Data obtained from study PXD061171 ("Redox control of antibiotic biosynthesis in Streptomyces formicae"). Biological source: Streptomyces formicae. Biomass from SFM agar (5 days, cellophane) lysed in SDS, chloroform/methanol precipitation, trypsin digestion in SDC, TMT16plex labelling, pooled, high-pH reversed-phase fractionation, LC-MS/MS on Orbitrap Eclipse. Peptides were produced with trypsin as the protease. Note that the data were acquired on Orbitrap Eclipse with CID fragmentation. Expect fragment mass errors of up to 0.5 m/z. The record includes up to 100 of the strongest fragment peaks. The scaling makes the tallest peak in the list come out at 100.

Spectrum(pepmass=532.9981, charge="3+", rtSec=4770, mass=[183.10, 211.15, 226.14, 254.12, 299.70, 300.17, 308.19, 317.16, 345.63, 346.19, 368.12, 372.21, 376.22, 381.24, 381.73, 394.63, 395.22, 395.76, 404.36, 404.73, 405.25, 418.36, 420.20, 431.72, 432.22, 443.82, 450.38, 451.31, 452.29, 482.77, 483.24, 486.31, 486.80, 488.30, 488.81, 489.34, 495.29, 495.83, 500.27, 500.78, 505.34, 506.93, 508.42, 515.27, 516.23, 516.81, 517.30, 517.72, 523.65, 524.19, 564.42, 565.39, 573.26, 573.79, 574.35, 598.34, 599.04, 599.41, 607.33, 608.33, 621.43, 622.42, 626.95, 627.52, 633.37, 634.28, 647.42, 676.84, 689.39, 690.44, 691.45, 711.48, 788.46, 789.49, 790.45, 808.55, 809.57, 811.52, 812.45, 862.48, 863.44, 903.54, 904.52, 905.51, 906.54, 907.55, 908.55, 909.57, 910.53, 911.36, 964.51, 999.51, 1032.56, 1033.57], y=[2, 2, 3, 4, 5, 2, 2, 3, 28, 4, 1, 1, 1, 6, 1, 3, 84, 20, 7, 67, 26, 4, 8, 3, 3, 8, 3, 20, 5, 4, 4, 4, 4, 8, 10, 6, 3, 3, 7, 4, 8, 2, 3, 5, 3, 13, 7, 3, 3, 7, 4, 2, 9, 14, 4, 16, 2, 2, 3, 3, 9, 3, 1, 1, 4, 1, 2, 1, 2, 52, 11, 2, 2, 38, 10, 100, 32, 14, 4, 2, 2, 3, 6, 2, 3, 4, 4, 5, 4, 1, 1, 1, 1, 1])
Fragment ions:
mz,ion
598.34,y6
711.48,y7
808.55,y8
404.73,y8++
907.55,y9
482.77,y10++
633.37,b4
690.44,b5
345.63,b5++
789.49,b6
395.22,b6++
443.82,b7++
573.79,y12-H2O++
634.28,b4 isotope
691.45,b5 isotope
790.45,b6 isotope
809.57,y8 isotope
Putative peptide: (tmtpro)-AGTVGVPLPGVGLR [confident]
Modifications: a TMTpro tag on the N-terminus | Formula: C66[13C]7H126N18[15N]2O19 | Monoisotopic mass: 1595.9684 Da | Mass error: +2.6 ppm | From protein: Putative fatty acid synthase (KY5_2506, A0A291Q7X1) | Protein's organism: Streptomyces formicae | Observed mass: 1595.972 Da